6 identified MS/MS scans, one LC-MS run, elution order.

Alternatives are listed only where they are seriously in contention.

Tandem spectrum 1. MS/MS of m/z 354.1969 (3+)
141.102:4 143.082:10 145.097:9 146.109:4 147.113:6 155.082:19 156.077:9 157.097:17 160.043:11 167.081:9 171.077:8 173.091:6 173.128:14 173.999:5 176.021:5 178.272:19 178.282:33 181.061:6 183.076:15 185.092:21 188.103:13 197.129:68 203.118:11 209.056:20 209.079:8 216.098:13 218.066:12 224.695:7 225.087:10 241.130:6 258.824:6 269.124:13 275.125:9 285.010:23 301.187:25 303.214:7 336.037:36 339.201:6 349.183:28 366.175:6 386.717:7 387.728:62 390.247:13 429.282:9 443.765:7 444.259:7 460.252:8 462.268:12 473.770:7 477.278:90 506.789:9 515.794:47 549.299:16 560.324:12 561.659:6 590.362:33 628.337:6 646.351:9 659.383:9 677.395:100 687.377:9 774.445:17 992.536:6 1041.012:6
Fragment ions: 677.395 y6+ | 477.278 y4+ | 387.728 y7++ | 590.362 y5+ | 774.445 y7+ | 269.124 b3-H2O+ | 216.098 b2+ | 390.247 y3+ | 188.103 a2+ | 659.383 y6-H2O+ | 460.252 y4-NH3+ | 473.770 y9++ | 303.214 y2+ | 444.259 internal LSSR | 339.201 y6++ | 147.113 y1+ | 366.175 b4-H2O+
Candidates:
#1 NTAPSLSSRK - 99%
Formula: C43H77N15O16; Bonds covered: 9 of 9

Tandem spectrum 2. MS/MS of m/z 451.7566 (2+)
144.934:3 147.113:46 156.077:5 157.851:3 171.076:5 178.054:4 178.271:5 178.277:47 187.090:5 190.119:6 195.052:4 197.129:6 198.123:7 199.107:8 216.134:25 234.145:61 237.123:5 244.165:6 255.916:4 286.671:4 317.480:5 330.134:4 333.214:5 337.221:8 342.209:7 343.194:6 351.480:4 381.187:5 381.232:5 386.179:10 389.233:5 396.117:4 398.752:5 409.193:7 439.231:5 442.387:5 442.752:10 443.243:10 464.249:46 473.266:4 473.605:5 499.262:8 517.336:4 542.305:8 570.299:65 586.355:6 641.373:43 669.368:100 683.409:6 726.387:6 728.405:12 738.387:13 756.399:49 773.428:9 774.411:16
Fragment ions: 669.368 b6+ | 570.299 b5+ | 234.145 y2+ | 756.399 b7+ | 147.113 y1+ | 641.373 a6+ | 216.134 y2-H2O+ | 738.387 b7-H2O+ | 728.405 a7+ | 442.752 precursor-H2O++ | 443.243 precursor-NH3++ | 386.179 b3+ | 542.305 a5+ | 499.262 b4+ | 337.221 y6++ | 333.214 y3+ | 517.336 y5+
Candidates:
#1 NDRLAVSK - 99%
Formula: C37H67N13O13; Bonds covered: 6 of 7

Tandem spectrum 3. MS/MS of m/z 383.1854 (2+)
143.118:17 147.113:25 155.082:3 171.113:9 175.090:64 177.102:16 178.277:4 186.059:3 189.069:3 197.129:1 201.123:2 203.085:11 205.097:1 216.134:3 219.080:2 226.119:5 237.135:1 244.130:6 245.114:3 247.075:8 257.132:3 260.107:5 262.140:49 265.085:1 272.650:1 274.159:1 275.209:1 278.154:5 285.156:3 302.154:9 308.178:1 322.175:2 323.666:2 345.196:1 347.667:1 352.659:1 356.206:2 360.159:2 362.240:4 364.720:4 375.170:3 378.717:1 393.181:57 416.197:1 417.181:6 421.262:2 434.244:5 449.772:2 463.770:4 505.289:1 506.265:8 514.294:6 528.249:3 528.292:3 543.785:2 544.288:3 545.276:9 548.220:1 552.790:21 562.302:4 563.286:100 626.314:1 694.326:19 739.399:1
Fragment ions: 563.286 y5+ | 175.090 a2+ | 393.181 y3+ | 262.140 y2+ | 147.113 y1+ | 694.326 y6+ | 143.118 internal GI-CO | 203.085 b2+ | 302.154 internal MGI | 171.113 internal GI | 545.276 y5-H2O+ | 506.265 y4+ | 247.075 internal MD | 244.130 y2-H2O+ | 417.181 internal GIMD | 260.107 b3+ | 375.170 y3-H2O+ | 189.069 internal MG | 245.114 y2-NH3+ | 219.080 internal MD-CO | 360.159 internal IMD | 347.667 y6++
Candidates:
#1 AMGIMDK - 99%
Formula: C31H56N8O10S2; Bonds covered: 6 of 6

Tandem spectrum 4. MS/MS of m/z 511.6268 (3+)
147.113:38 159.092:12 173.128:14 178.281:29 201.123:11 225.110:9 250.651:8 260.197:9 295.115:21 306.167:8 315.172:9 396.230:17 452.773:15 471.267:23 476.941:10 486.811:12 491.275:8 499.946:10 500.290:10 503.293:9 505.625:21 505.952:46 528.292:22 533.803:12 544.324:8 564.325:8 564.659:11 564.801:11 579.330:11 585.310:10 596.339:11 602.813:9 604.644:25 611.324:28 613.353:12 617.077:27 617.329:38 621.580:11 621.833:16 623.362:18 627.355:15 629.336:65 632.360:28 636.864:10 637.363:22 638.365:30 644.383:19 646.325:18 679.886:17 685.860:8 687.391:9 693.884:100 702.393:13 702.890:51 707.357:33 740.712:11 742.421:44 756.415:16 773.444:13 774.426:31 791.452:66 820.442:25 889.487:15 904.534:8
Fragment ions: 693.884 b13++ | 791.452 y7+ | 629.336 b6+ | 505.952 precursor-NH3+++ | 742.421 b7+ | 147.113 y1+ | 774.426 y7-NH3+ | 611.324 b6-H2O+ | 528.292 b5+ | 505.625 precursor-H2O+++ | 644.383 y6+ | 396.230 y7++ | 627.355 y6-NH3+ | 889.487 b8+ | 452.773 y8++ | 173.128 internal VT-CO | 201.123 internal VT | 500.290 a5+ | 636.864 b12++ | 315.172 b6++ | 503.293 y9++ | 904.534 y8+ | 306.167 b6-H2O++
Candidates:
#1 NSRAVTIFIRGGNK - 90%
Formula: C66H113N23O19; Bonds covered: 6 of 13

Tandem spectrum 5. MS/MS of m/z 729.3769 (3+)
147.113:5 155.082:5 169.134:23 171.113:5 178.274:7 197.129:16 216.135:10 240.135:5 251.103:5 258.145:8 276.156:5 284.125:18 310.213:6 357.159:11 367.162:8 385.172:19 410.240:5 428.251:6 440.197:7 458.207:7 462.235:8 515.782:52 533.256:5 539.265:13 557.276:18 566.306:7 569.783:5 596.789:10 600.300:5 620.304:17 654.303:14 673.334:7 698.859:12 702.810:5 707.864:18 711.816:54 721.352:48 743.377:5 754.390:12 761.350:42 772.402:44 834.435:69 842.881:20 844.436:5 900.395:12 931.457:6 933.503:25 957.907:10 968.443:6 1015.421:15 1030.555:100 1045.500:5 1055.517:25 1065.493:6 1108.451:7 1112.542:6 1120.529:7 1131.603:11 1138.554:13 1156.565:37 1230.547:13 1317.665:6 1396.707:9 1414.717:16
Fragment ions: 1030.555 y9+ | 834.435 y7+ | 515.782 y9++ | 721.352 y6+ | 772.402 b7+ | 1156.565 b11+ | 1055.517 b10+ | 933.503 y8+ | 169.134 internal VP-CO | 385.172 internal PGET | 707.864 y13++ | 284.125 internal PGE | 557.276 internal PMQTV | 620.304 y5+ | 197.129 internal VP | 1414.717 y13+ | 1138.554 b11-H2O+ | 698.859 y13-H2O++ | 754.390 b7-H2O+ | 357.159 internal PMQ | 1131.603 y10+ | 216.135 b2+ | 1396.707 y13-H2O+ | 258.145 y2-H2O+ | 462.235 y3+ | 566.306 y10++ | 458.207 internal PMQT | 673.334 b6+ | 310.213 internal PVL | 1317.665 y12+ | 147.113 y1+ | 276.156 y2+ | 569.783 b11-H2O++ | 155.082 internal PG
Candidates:
#1 SKPMQTVPGETPVLTSAWEK - 99%
Formula: C97H156N24O31S; Bonds covered: 13 of 19

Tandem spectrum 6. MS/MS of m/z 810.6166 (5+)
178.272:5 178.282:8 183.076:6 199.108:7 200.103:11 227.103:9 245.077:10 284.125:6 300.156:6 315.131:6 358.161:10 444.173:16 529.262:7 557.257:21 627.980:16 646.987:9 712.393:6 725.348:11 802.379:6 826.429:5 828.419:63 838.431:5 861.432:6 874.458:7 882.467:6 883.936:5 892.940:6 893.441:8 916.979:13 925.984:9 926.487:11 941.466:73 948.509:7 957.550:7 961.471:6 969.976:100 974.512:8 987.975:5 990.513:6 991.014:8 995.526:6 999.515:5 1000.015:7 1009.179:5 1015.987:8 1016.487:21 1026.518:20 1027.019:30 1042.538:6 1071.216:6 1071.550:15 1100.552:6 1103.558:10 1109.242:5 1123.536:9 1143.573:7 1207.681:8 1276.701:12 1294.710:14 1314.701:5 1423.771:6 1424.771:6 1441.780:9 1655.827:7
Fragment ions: 969.976 y16++ | 941.466 y15++ | 828.419 y13++ | 1027.019 y17++ isotope | 557.257 b5+ | 1026.518 y17++ | 444.173 b4+ | 627.980 y15+++ | 1071.550 y28+++ isotope | 916.979 b18-H2O++ | 200.103 b2+ | 926.487 b18++ isotope | 725.348 b7+ | 245.077 internal DE | 358.161 internal DEI | 646.987 y16+++ | 227.103 internal PE | 925.984 b18++ | 991.014 b19-NH3++ | 893.441 y14++ isotope | 529.262 a5+ | 1143.573 y19++ | 957.550 y7+ | 1000.015 b19++ isotope | 1655.827 y13+ | 199.108 internal PE-CO | 183.076 b2-NH3+ | 284.125 internal GPE | 892.940 y14++ | 1071.216 y28+++ | 990.513 b19-H2O++ | 961.471 y16-NH3++ | 882.467 b17++ | 315.131 b3+ | 1009.179 y26+++ | 883.936 y14-H2O++ | 999.515 b19++ | 838.431 b8+ | 1314.701 y10+
Candidates:
#1 AQDEIPALSVSRPQTGLSFLGPEPEDLEDLYSRYKK - 90%
Formula: C180H282N46O60; Bonds covered: 16 of 35

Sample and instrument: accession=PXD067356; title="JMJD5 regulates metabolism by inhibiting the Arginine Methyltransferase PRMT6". The study's record names Homo sapiens and Mus musculus. Proteolysis: trypsin. Fragmentation: HCD; instrument: Orbitrap Fusion Lumos.